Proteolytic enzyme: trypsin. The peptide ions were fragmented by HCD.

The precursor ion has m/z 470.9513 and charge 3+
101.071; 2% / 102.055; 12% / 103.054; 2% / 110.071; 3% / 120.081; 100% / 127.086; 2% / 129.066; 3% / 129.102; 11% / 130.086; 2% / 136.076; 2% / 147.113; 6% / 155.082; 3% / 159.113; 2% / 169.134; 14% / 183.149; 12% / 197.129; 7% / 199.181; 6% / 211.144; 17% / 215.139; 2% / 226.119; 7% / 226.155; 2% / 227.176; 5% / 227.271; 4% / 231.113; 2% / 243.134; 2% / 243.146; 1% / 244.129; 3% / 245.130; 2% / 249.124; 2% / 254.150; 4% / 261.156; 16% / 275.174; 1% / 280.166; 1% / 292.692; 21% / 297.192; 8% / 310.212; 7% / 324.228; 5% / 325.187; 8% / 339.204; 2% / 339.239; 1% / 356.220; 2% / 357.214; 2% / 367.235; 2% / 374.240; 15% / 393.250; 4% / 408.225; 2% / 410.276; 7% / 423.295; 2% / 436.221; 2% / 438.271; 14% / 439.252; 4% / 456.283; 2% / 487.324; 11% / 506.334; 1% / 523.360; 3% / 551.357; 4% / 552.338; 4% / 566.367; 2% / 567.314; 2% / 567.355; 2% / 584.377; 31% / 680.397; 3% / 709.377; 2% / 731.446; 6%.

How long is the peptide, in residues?
13 amino acid residues.

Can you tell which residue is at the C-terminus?
Lysine, K.

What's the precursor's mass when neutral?
From (m/z − 1.00728) × 3 we get 1409.832 Da.

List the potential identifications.
1) AGPVLLEFPLLNK: confident, 99%

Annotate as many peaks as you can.
a2 101.071, imm. E 102.055, imm. F 120.081, int(GP-CO) 127.086, b2 129.066, y1-H2O 129.102, y1-NH3 130.086, y1 147.113, int(GP) 155.082, int(PV-CO) 169.134, int(PL-CO) 183.149, int(PV) 197.129, int(LL-CO) 199.181, int(PL) 211.144, int(LE-CO) 215.139, b3 226.119, int(LL) 227.176, int(LE) 243.134, y2-H2O 243.146, y2-NH3 244.129, int(FP) 245.130, int(GPV) 254.150, y2 261.156, y5 2+ 292.692, a4 297.192, int(PVL) 310.212, int(PLL) 324.228, b4 325.187, int(LLE) 356.220, y3-NH3 357.214, int(GPVL) 367.235, y3 374.240, a5 410.276, int(PVLL) 423.295, b5 438.271, y4 487.324, a6 523.360, b6 551.357, int(PVLLE) 552.338, y5-NH3 567.355, y5 584.377, b7 680.397, y6 731.446

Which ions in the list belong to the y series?
y1, y2, y3, y4, y5 and y6.

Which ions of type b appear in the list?
b2, b3, b4, b5, b6 and b7.